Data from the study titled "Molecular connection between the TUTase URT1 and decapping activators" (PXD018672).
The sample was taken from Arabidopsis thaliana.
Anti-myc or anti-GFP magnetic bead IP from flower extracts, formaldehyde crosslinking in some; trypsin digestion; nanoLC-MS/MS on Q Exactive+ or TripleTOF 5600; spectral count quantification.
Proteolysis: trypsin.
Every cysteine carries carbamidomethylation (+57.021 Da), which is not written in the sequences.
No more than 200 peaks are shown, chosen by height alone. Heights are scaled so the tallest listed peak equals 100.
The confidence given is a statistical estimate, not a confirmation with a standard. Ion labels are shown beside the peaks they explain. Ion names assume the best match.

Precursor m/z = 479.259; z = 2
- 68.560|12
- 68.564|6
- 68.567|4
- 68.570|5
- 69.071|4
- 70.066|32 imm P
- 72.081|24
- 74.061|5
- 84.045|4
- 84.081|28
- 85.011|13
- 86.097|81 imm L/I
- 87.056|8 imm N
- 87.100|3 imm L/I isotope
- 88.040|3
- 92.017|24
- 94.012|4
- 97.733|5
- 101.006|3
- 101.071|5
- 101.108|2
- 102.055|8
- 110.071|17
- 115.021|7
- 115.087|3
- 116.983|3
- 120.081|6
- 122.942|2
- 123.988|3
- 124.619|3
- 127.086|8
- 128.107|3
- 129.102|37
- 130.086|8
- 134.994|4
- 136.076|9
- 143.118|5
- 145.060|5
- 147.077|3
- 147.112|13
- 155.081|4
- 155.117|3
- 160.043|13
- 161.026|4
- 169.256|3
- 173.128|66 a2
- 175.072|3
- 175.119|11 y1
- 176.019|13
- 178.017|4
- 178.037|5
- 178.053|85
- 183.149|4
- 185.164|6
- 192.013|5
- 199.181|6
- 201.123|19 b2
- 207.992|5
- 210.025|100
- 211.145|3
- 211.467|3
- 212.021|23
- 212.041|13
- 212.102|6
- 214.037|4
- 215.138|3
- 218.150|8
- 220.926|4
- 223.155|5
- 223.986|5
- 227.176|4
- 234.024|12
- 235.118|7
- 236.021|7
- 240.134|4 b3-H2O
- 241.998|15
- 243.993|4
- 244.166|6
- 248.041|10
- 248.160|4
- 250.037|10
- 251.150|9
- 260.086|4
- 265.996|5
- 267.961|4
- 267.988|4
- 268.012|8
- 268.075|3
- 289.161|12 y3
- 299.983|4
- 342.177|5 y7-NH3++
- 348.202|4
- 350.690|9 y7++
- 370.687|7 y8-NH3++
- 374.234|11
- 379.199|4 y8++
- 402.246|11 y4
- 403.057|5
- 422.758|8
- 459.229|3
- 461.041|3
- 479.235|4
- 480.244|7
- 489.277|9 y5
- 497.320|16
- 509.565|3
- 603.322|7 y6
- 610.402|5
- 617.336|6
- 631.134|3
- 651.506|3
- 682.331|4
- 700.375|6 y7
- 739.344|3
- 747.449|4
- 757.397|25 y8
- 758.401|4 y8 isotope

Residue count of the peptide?
Residue count: 10.

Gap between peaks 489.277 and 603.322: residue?
The spacing comes out at 114.045. That corresponds to asparagine (N), residue mass 114.043.

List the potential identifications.
SLGPNSLGGR [99%]

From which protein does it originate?
Protein SIEVE ELEMENT OCCLUSION A (SEOA, Q93XX2), residues 108 to 117 (not unique: other genes encoding it, 2).